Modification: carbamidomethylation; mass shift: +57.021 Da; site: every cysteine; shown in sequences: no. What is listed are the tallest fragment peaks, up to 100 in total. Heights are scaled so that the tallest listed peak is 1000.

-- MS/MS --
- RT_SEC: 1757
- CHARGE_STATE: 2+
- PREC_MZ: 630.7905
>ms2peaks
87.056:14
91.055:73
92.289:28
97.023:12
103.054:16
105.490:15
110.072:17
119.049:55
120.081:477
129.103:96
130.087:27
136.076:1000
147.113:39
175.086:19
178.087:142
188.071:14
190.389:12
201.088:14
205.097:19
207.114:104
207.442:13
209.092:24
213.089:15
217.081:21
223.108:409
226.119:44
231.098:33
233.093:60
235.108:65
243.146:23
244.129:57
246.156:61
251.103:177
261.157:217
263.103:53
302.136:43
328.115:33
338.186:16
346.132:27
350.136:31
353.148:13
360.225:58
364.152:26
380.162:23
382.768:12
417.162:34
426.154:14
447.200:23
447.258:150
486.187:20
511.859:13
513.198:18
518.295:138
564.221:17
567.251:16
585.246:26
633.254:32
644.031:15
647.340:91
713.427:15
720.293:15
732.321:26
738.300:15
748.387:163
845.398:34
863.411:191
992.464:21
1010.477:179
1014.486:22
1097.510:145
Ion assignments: y1 (147.113) | y2 (261.157) | y3 (360.225) | y4 (447.258) | y5 (518.295) | y6 (647.340) | y7 (748.387) | y8 (863.411) | y9 (1010.477) | y10 (1097.510) | b2 (251.103) | b4 (513.198) | y1-H2O (129.103) | y1-NH3 (130.087) | y2-H2O (243.146) | y2-NH3 (244.129) | y8-H2O (845.398) | y9-H2O (992.464) | b2-H2O (233.093) | b3-H2O (380.162) | a2 (223.108) | int. EA (201.088) | int. SF-CO (207.114) | int. TE-H2O (213.089) | int. DT (217.081) | int. TE (231.098) | int. SF (235.108) | int. FD (263.103) | int. TEA (302.136) | int. SFD (350.136) | int. FDT (364.152) | int. DTEA (417.162) | Imm-N (87.056) | Imm-F (120.081) | Imm-Y (136.076)
Candidates:
* YSFDTEASVNK - very strong, 99%
Mods: none | Molecular formula: C55H81N13O21 | Error: -0.4 ppm | Intensity explained: 82% | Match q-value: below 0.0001 | Protein's organism: Gibberella zeae

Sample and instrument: Source species: Fusarium graminearum. The sample: extract: stress granule-enriched fraction. enzyme=trypsin. The spectra were recorded on Q Exactive.